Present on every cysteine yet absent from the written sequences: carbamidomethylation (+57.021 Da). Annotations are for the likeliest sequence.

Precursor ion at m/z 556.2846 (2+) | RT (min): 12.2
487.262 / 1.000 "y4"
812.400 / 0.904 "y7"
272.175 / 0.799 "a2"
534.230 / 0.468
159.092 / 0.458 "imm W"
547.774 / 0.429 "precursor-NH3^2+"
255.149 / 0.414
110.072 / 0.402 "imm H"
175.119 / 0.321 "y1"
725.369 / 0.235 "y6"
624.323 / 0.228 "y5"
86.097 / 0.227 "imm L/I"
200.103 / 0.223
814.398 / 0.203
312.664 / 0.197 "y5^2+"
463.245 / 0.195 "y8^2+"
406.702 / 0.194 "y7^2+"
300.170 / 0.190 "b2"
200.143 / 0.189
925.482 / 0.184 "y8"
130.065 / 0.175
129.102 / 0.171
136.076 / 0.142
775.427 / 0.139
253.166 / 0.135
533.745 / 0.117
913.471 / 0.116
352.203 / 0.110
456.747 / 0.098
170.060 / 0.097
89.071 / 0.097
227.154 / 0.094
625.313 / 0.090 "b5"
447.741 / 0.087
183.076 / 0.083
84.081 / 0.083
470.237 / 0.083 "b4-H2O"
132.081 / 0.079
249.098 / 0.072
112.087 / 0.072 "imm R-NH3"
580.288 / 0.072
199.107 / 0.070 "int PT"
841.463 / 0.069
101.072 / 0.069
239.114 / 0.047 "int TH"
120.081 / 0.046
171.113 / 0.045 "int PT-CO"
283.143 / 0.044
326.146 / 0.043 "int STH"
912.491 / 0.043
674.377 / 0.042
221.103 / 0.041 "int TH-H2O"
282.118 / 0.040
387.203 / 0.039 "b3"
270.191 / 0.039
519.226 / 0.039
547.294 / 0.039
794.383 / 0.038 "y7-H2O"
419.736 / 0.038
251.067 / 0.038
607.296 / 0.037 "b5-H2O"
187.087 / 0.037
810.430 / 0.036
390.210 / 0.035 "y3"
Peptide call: WLSTHPTNR
How sure: 99%
Chemical formula: C49H74N16O14; Precursor error: -2.2 ppm; Backbone bonds with an ion: 7 of 8; Taxon: Myxococcus xanthus; Neutral mass: 1110.555 Da; Residues whose order the peaks leave open: T7-N8

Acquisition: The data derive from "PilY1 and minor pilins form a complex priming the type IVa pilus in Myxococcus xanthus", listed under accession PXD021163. Biological source: Myxococcus xanthus DK 1622. Sample conditions: strain: DK1622 derivative. Digestion was done with trypsin. Data acquired on Q Exactive.